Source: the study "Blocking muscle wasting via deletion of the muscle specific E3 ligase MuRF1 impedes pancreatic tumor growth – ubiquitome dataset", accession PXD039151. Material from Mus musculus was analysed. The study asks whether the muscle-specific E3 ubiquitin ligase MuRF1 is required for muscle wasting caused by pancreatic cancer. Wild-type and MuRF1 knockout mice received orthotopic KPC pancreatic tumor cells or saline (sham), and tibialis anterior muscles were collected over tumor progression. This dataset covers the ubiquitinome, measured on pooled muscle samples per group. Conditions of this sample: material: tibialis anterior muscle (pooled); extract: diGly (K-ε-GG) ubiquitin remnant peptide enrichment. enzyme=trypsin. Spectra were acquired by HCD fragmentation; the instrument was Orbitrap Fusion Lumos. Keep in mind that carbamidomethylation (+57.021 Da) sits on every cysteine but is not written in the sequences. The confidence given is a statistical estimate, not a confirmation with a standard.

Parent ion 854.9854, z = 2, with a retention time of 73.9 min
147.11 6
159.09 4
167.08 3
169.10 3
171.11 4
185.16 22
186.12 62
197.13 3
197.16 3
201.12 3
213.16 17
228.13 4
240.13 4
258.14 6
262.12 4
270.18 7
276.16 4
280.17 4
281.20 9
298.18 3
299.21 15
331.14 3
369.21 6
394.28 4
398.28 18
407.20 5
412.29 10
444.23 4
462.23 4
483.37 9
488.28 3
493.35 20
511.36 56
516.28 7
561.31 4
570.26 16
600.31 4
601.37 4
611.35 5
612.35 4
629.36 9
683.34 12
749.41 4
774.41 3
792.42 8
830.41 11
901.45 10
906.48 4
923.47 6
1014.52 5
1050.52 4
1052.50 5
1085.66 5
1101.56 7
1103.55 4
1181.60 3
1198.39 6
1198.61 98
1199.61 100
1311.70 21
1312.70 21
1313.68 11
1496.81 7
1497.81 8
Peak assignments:
- 1199.61: y10 isotope
- 1198.61: y10
- 186.12: int GK
- 511.36: b5
- 185.16: a2
- 1312.70: y11 isotope
- 1311.70: y11
- 493.35: b5-H2O
- 398.28: b4
- 213.16: b2
- 570.26: y4
- 299.21: int LGK
- 683.34: y5
- 830.41: y6
- 901.45: y7
- 412.29: int LGKL
- 629.36: int PSLAFL
- 483.37: a5
- 1497.81: y13 isotope
- 270.18: b3
- 516.28: int PSLAF
- 1496.81: y13
- 1101.56: y9
- 258.14: y2-H2O
- 369.21: int PSLA
- 147.11: y1
- 407.20: y3
- 1014.52: y8
- 276.16: y2
- 171.11: int LG
- 280.17: int LPS-H2O
- 298.18: int LPS
- 1181.60: y10-NH3
- 201.12: int SL
Peptide: VLGKLPSLAFLYMEK - 0.99
PTMs: none | Elemental formula: C82H133N17O20S | Calculated monoisotopic mass: 1707.9634 Da | Precursor mass error: -4.2 ppm | Share of listed intensity explained: 82% | Backbone bonds with an ion: 13 of 14 | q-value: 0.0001 | Source protein: Prolargin (Prelp, Q9JK53) | Position in protein: 141-155 | Measured neutral mass: 1707.956 Da